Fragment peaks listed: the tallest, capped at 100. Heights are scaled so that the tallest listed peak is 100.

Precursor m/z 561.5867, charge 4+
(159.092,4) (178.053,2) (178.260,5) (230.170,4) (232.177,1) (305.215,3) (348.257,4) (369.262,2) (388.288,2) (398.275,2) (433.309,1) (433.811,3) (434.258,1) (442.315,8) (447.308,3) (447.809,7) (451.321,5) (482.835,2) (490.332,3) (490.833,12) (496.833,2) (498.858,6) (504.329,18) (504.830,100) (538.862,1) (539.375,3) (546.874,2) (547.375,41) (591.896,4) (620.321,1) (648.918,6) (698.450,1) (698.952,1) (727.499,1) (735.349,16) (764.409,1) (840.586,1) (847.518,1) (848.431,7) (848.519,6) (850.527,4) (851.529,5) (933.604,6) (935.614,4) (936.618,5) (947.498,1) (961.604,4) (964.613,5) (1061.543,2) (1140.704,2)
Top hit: [TMTpro]-EADDIVNWLK[TMTpro]K[TMTpro]
Confidence: 99%
Close rivals: none
Mods: a TMTpro tag on the N-terminus, a TMTpro tag on K10 and a TMTpro tag on K11
Molecular formula: C84[13C]21H170N18[15N]6O28
Theoretical neutral mass: 2242.3143 Da
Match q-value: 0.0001
Measured neutral mass: 2242.318 Da
Residues the ladder does not order: A2-D3
Fragment assignments: 451.321 (y1 +K[TMTpro]) | 442.315 (y2(2+) +K[TMTpro]) | 498.858 (y3(2+) +L) | 591.896 (y4(2+) +W) | 648.918 (y5(2+) +N) | 698.450 (y6(2+) +V) | 434.258 (b1 +[TMTpro]-E) | 620.321 (b3 +AD) | 735.349 (b4 +D) | 848.431 (b5 +I) | 947.498 (b6 +V) | 1061.543 (b7 +N) | 433.309 (y1-H2O) | 159.092 (W immonium) | 305.215 (intact tag) | 698.952 (y6(2+)+i)

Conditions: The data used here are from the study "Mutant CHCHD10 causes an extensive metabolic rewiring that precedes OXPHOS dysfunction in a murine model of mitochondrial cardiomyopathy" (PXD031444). Species of origin: Mus musculus. Sample conditions: material: heart. Peptides were produced with trypsin as the protease. Instrument: Orbitrap Fusion Lumos, HCD.